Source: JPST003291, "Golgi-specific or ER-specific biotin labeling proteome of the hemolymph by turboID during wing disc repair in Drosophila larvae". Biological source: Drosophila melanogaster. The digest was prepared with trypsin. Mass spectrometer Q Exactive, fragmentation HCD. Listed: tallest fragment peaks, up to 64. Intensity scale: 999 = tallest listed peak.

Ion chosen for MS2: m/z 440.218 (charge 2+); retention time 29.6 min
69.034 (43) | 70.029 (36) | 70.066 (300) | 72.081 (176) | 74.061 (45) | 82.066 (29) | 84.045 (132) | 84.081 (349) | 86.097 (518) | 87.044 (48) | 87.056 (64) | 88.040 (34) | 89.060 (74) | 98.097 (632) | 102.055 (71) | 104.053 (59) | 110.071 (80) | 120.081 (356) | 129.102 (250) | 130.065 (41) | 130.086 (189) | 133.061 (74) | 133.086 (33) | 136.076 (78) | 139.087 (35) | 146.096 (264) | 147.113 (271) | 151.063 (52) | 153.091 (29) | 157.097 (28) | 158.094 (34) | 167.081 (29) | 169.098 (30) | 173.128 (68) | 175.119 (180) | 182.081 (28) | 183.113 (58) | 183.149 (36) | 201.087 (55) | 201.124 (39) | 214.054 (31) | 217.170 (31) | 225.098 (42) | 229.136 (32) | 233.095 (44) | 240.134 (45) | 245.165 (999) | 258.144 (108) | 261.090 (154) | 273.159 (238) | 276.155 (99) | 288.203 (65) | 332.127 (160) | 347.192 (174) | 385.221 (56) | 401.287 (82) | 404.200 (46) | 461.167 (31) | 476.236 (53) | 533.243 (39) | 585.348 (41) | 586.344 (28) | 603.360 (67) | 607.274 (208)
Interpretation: (+26)-FVMEAEK
ID confidence: high, 85%
PTMs: an acetaldehyde adduct on the N-terminus; Calculated mass: 878.4208 Da; Explained intensity: 58%; Backbone bonds with an ion: 5 of 6; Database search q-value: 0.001; Protein's organism: Drosophila melanogaster; Neutral mass: 878.421 Da; Order taken from the database: F1-V2
What each peak is: 72.081 is immonium V, 84.045 is immonium E-18, 84.081 is immonium K-17, 102.055 is immonium E, 104.053 is immonium M, 120.081 is immonium F, 129.102 is y1-18, 130.086 is y1-17, 146.096 is a1, 147.113 is y1, 201.087 is internal EA, 233.095 is internal ME-28, 245.165 is a2, 258.144 is y2-18, 261.090 is internal ME, 273.159 is b2, 276.155 is y2, 332.127 is internal MEA, 347.192 is y3, 404.200 is b3, 461.167 is internal MEAE, 476.236 is y4, 533.243 is b4, 607.274 is y5